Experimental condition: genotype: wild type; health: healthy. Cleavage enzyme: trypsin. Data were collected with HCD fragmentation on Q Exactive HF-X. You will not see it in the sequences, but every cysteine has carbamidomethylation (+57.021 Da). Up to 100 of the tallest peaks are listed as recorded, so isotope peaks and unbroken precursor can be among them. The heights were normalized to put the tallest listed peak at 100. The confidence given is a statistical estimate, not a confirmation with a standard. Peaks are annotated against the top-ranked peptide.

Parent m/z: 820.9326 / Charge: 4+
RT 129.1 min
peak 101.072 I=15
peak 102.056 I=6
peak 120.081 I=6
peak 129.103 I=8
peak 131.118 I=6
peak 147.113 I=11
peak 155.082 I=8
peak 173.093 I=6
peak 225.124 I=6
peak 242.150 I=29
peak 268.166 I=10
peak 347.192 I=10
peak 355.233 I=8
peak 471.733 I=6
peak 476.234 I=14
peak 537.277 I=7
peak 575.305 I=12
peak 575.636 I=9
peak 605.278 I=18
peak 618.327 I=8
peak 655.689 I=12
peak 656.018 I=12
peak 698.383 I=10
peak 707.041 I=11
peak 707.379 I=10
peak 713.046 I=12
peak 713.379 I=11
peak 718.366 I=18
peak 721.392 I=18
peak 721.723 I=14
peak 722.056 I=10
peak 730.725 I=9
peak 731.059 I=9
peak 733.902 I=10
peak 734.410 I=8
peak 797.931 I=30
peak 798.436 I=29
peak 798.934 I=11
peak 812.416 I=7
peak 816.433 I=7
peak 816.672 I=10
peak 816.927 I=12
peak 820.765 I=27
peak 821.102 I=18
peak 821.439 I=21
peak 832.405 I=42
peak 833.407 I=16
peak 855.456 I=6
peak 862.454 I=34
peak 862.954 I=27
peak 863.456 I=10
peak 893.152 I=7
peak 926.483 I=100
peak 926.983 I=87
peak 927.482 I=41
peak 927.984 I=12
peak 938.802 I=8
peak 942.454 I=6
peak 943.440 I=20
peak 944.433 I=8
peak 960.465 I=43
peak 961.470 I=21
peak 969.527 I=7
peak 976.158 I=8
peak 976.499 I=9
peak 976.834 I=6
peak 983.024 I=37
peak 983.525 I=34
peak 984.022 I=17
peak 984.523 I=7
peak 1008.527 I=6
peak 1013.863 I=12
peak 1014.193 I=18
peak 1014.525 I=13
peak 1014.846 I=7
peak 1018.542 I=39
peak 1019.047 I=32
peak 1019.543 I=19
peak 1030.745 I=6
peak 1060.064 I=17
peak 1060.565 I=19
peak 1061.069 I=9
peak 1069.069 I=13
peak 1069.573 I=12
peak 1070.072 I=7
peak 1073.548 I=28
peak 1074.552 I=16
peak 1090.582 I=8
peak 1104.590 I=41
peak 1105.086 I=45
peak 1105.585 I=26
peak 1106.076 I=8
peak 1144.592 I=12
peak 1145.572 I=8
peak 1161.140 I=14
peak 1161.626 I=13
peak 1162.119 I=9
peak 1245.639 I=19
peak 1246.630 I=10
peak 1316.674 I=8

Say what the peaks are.
101.072  immonium Q
102.056  immonium E
129.103  y1-H2O
147.113  y1
155.082  internal AT-H2O
173.093  internal AT
242.150  internal IQ
347.192  y3
355.233  internal IQL
471.733  y8-H2O^2
476.234  y4
537.277  y9^2
575.305  b14^3
575.636  b14^3 M+1
605.278  y5
655.689  b16^3
656.018  b16^3 M+1
698.383  b11^2
713.046  b18^3
713.379  b18^3 M+1
718.366  y6
733.902  b12^2
734.410  b12^2 M+1
797.931  b13^2
798.436  b13^2 M+1
798.934  b13^2 M+2
816.433  precursor-H2O^4
816.672  precursor-NH3^4
816.927  precursor-NH3^4 M+1
832.405  y7
833.407  y7 M+1
862.454  b14^2
862.954  b14^2 M+1
863.456  b14^2 M+2
926.483  b15^2
926.983  b15^2 M+1
927.482  b15^2 M+2
927.984  b15^2 M+3
942.454  y8-H2O
943.440  y8-NH3
960.465  y8
961.470  y8 M+1
983.024  b16^2
983.525  b16^2 M+1
984.022  b16^2 M+2
984.523  b16^2 M+3
1018.542  b17^2
1019.047  b17^2 M+1
1019.543  b17^2 M+2
1060.064  b18-H2O^2
1060.565  b18-H2O^2 M+1
1061.069  b18-H2O^2 M+2
1069.069  b18^2
1069.573  b18^2 M+1
1070.072  b18^2 M+2
1073.548  y9
1074.552  y9 M+1
1104.590  b19^2
1105.086  b19^2 M+1
1105.585  b19^2 M+2
1144.592  y10
1161.140  b20^2
1245.639  y11
1316.674  y12

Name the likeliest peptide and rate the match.
RIQLLEEELDRAQEQLATALQNLEEAEK
ID confidence: 98%

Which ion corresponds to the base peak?
The peak at m/z 926.483 belongs to b15^2, i.e. the first 15 residues (RIQLLEEELDRAQEQ), charge 2+.

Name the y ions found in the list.
y1, y3, y4, y5, y6, y7, y8, y9, y10, y11 and y12.

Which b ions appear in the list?
b11, b12, b13, b14, b15, b16, b17, b18, b19 and b20.